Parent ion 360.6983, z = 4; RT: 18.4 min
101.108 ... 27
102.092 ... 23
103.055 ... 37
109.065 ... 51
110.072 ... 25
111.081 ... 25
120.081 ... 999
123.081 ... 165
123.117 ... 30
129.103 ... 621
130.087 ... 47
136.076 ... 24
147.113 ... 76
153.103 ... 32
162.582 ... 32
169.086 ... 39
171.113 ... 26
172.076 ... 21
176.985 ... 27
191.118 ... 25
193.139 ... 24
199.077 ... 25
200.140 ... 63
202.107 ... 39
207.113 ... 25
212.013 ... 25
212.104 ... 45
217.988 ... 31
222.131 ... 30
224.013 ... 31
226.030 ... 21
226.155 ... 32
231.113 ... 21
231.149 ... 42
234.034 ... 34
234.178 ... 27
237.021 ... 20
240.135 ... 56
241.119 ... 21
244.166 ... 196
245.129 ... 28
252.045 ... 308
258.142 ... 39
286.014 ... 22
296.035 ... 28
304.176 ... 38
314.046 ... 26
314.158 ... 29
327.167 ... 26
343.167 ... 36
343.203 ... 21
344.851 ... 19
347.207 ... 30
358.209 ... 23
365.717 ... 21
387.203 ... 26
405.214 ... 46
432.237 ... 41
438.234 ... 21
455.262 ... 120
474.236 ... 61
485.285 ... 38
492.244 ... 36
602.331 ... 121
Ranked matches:
- KEFSFAKFPNPK	0.99
Formula: C70H102N16O17
Explained intensity: 63%
Backbone bonds with an ion: 9 of 11
Neutral mass: 1438.764 Da
Order taken from the database: K1-E2, F5-A6
Peak assignments: a1 101.108; immonium F 120.081; y1-H2O 129.103; y1-NH3 130.087; y1 147.113; internal AK 200.140; internal PN 212.104; y2-H2O 226.155; b2-H2O 240.135; b2-NH3 241.119; y2 244.166; internal FP 245.129; b2 258.142; internal FAK 347.207; y3 358.209; y6 2+ 365.717; b3-H2O 387.203; b3 405.214; y4-NH3 438.234; y4 455.262; b4-H2O 474.236; b4 492.244; y5 602.331

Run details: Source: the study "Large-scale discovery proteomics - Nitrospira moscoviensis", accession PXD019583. The sample under study is from Nitrospira moscoviensis. Sample details: strain: M-1; genome: NZ_CP011801.1; material: cells; medium: NOB mineral salts medium with nitrite; setting: membrane bioreactor, steady state; extract: membrane protein fraction (DDM solubilised). The proteins were cleaved with trypsin. The measurements were made on Q Exactive.